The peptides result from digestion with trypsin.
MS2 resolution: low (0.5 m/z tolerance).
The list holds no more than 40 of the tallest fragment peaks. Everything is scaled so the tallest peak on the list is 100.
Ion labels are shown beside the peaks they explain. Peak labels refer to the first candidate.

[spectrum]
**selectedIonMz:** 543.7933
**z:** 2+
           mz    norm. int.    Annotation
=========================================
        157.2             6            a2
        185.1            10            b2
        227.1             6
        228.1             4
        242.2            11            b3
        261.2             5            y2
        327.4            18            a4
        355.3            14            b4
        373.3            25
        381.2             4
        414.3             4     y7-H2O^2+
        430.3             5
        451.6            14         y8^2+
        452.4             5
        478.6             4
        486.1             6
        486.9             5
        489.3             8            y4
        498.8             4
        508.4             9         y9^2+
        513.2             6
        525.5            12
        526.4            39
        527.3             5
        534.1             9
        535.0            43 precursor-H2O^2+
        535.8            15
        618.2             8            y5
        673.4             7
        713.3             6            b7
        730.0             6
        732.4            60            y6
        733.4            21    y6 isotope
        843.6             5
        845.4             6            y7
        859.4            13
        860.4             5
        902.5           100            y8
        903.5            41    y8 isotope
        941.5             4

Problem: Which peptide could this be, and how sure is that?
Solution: AIGINEDINK - firm